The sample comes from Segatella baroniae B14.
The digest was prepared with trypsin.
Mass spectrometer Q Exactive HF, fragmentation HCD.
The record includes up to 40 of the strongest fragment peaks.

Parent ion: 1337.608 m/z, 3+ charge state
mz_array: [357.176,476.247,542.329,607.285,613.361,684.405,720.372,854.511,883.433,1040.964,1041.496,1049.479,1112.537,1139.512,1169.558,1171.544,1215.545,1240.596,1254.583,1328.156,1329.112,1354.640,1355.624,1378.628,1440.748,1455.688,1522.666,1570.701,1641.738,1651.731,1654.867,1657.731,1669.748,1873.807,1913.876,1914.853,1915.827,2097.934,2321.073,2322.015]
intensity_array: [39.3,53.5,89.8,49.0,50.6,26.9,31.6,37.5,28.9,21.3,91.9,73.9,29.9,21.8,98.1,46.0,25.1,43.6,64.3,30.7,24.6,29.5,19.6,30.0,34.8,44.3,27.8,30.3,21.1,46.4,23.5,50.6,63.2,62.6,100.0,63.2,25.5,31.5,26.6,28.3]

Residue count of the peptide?
Residue count: 37.

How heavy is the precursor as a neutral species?
Computed: 4009.802 Da. Method: (m/z − 1.00728) × 3.

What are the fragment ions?
476.25 (y5) | 607.29 (y6 +M) | 720.37 (y7 +L) | 883.43 (y8 +Y) | 1041.50 (y10 +GT) | 1112.54 (y11 +A) | 1169.56 (y12 +G) | 1240.60 (y13 +A) | 1354.64 (y14 +N) | 1455.69 (y15 +T) | 1570.70 (y16 +D) | 1657.73 (y17 +S) | 2097.93 (y21) | 1049.48 (y21(2+)) | 1171.54 (y23(2+) +PF) | 357.18 (b3 +INE) | 1215.55 (b10) | 1378.63 (b11 +Y) | 1522.67 (b13 +GS) | 1669.75 (b14 +F) | 1913.88 (b16 +PF) | 1040.96 (y21-NH3(2+)) | 1651.73 (b14-H2O)

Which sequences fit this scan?
1. INEVYQETTHYGSFPFPTNQSDTNAGAGTYLMGSNAK (0.99)

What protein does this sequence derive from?
Outer membrane protein (PBR_0732, D8DT53), residues 972 to 1008.

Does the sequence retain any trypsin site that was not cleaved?
No site was missed.